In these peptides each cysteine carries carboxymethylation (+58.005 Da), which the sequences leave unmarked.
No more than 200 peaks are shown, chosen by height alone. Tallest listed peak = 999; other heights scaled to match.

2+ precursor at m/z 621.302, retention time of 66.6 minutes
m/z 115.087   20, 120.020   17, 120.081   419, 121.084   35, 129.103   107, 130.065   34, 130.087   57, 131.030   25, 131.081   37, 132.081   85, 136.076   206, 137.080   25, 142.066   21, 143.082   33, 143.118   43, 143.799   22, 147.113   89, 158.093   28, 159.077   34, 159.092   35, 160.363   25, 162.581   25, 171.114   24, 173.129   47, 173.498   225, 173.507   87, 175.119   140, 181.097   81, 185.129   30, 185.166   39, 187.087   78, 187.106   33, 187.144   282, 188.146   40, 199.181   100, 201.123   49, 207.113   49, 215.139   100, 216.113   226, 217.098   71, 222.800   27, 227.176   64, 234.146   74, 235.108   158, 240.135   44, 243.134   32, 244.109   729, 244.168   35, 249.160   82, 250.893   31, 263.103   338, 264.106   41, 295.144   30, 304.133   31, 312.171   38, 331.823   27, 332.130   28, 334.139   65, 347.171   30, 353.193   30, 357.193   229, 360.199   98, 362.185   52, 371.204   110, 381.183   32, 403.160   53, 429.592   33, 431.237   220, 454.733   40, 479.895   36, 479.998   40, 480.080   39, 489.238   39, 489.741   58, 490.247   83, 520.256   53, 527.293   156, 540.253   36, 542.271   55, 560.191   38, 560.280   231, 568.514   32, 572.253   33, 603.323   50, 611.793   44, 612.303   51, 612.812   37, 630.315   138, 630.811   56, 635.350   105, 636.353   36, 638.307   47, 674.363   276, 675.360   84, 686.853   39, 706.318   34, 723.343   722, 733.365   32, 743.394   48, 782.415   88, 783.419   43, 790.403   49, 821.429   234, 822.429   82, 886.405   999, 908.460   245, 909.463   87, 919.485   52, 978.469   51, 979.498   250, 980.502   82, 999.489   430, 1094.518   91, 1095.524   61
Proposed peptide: FDASFFGVHSK
Reliability: 99%
Modified residues: none
Share of listed intensity explained: 29%
Measured neutral mass: 1240.589 Da
Order taken from the database: G7-V8
Peak identities: y1 147.113 | y2 234.146 | y3 371.204 | y5 527.293 | y6 674.363 | y7 821.429 | y8 908.460 | y8 2+ 454.733 | y9 979.498 | y9 2+ 490.247 | y10 1094.518 | b2 263.103 | b3 334.139 | y1-H2O 129.103 | y1-NH3 130.087 | y3-H2O 353.193 | b4-H2O 403.160 | a2 235.108 | precursor-H2O 2+ 612.303 | F immonium 120.081 | F immonium M+1 121.084 | b2 M+1 264.106 | y7 M+1 822.429 | y8 M+1 909.463 | y9 M+1 980.502 | y10 M+1 1095.524

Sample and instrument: Origin (species): Sus scrofa. Sample details: material: vocal fold; treatment: decellularized. Peptides were generated by digestion with trypsin. The spectra were recorded on Orbitrap Fusion.